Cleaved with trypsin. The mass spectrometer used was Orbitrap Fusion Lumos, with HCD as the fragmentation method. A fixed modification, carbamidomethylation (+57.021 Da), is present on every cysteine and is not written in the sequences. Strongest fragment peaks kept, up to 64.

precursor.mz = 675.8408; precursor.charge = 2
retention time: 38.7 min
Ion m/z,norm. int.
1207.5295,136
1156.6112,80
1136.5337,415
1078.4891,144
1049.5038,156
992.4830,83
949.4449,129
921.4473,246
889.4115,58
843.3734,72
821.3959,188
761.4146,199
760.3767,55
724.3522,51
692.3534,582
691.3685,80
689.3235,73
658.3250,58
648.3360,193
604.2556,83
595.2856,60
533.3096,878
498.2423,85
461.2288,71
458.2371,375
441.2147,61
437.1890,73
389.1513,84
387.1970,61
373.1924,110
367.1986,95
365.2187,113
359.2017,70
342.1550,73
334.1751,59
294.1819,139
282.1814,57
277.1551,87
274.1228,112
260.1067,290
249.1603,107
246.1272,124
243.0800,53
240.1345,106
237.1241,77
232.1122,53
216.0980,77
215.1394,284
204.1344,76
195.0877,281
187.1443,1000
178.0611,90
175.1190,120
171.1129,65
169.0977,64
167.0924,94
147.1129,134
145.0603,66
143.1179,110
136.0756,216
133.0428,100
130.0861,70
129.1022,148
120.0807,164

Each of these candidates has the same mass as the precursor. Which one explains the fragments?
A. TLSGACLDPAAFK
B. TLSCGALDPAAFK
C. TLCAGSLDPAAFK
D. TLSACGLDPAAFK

Answer: A
Matched b and y ions by option: 12 for A, 9 for B, 8 for C and 9 for D.

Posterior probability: 0.99
Assignments: 120.0807 -> imm F | 129.1022 -> y1-H2O | 130.0861 -> y1-NH3 | 133.0428 -> imm C(cam) | 145.0603 -> SG internal | 147.1129 -> y1 | 169.0977 -> PA internal | 187.1443 -> a2 | 215.1394 -> b2 | 216.0980 -> SGA internal | 240.1345 -> PAA internal | 246.1272 -> CL-CO internal | 274.1228 -> CL internal | 277.1551 -> y2-NH3 | 294.1819 -> y2 | 365.2187 -> y3 | 389.1513 -> CLD internal | 461.2288 -> y8++ | 533.3096 -> y5 | 648.3360 -> y6 | 761.4146 -> y7 | 921.4473 -> y8 | 992.4830 -> y9 | 1049.5038 -> y10 | 1136.5337 -> y11